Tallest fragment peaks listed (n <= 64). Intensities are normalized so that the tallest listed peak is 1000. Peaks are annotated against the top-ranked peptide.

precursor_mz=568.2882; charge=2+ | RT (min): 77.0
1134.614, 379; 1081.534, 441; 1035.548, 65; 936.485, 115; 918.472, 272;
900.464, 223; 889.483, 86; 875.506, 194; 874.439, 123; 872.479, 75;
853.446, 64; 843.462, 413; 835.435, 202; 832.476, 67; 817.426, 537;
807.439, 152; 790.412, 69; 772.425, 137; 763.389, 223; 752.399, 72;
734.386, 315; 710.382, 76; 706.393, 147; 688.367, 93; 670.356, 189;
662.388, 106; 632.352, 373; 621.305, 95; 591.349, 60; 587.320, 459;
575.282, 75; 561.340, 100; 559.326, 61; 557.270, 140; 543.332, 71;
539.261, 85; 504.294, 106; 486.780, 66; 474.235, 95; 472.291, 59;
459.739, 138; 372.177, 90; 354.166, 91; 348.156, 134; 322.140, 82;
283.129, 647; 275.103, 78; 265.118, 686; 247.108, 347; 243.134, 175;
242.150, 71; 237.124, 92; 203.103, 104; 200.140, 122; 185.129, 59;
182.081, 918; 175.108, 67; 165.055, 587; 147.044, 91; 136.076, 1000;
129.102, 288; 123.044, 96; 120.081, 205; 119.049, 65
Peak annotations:
- y1, 182.081
- y2, 283.129
- y6, 772.425
- y7, 843.462
- b6, 752.399
- b7, 853.446
- b2-H2O, 275.103
- b4-H2O, 474.235
- b5-H2O, 587.320
- b6-H2O, 734.386
- b7-H2O, 835.435
- b8-H2O, 936.485
- a2, 265.118
- int(TT-CO), 175.108
- int(AK), 200.140
- int(TT), 203.103
- imm F, 120.081
- imm Y, 136.076
Ranked matches:
#1 EYAKIFTTY (prob. 99%)
Intensity explained: 44%
Protein: Lysophosphatidylcholine acyltransferase 2 (LPCAT2, Q7L5N7)
Protein positions: 495-503
Precursor neutral mass: 1134.562 Da

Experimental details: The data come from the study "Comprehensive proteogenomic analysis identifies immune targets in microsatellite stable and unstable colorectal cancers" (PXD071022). This sample is of Homo sapiens origin. These peptides were analyzed without prior protease digestion. These spectra were measured on Orbitrap Ascend.